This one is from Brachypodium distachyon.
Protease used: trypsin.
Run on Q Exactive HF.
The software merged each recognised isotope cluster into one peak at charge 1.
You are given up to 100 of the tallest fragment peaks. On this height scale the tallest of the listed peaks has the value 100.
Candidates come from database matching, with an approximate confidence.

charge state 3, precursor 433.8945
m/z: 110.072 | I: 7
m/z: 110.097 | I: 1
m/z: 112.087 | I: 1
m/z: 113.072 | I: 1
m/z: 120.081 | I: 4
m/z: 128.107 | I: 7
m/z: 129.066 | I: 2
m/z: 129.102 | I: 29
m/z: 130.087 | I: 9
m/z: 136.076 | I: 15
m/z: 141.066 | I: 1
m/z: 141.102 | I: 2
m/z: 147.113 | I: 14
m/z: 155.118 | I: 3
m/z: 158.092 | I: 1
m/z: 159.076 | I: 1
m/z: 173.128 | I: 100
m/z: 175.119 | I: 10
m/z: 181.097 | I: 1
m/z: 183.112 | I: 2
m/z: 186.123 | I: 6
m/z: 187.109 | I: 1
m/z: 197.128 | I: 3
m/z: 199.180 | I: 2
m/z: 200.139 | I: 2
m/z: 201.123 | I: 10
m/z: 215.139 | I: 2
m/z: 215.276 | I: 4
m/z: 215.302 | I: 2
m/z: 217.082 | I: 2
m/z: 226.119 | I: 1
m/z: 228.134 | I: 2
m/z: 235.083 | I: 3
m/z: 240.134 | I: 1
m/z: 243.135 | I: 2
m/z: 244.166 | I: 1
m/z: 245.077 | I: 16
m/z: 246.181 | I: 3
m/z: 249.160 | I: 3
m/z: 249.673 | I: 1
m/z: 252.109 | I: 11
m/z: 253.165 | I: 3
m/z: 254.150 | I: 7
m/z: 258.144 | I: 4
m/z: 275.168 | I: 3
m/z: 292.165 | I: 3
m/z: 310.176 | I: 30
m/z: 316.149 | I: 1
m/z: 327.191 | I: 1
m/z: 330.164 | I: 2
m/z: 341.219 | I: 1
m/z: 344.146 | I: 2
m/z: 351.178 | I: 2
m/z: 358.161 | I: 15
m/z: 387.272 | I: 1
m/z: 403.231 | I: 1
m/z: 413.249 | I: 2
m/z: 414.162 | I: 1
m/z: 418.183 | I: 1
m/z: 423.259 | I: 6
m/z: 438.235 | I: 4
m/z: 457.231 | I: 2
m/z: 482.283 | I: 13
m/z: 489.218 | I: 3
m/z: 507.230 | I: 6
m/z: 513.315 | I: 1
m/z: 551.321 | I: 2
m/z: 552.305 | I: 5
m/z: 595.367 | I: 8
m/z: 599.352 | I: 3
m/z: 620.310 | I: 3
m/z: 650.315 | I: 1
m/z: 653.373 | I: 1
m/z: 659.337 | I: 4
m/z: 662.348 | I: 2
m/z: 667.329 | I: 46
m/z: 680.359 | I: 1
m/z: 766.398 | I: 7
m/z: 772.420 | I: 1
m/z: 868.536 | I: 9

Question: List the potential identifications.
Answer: NHPSALEIYQK
Posterior probability: 99%

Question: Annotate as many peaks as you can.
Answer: [(147.11, "y1"), (275.17, "y2"), (438.24, "y3"), (551.32, "y4"), (680.36, "y5"), (252.11, "b2"), (507.23, "b5"), (620.31, "b6"), (129.10, "y1-H2O"), (130.09, "y1-NH3"), (258.14, "y2-NH3"), (662.35, "y5-H2O"), (235.08, "b2-NH3"), (418.18, "b4-H2O"), (489.22, "b5-H2O"), (110.07, "imm H"), (136.08, "imm Y")]

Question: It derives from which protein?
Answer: 2-oxoglutarate dehydrogenase, mitochondrial (LOC100839262, I1IX47), residues 516 to 526; it is shared, with other genes numbering 1.